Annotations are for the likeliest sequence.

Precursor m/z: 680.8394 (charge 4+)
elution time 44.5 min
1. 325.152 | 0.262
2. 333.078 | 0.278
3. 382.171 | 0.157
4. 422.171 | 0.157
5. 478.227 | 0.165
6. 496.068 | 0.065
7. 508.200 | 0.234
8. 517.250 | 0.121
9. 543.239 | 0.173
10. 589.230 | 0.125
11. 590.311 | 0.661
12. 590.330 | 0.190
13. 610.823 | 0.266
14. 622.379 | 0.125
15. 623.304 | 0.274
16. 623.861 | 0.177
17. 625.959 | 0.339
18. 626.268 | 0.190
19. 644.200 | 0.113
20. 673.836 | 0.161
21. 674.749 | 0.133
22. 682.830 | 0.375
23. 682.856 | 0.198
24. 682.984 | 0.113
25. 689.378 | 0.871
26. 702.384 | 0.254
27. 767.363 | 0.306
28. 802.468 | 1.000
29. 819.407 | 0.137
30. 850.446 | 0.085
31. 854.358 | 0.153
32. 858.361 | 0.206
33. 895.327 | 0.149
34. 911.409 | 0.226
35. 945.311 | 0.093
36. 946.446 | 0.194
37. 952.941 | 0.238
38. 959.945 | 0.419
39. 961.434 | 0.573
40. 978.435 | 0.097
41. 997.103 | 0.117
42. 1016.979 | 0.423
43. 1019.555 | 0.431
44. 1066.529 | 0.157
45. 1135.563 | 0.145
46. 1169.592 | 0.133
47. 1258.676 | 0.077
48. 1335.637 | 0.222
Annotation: y5 (590.311) | y6 (689.378) | y7 (802.468) | b11 (1258.676) | b13++ (767.363) | b17++ (959.945)
Top candidate: GKYKPSYTPHVDC(+57.02)GDNVIVINSEK - weak, 60%

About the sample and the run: In terms of species, the sample is from Flavobacterium johnsoniae. Conditions of this sample: medium: CYE medium. The peptides result from digestion with trypsin. MS used: timsTOF Pro.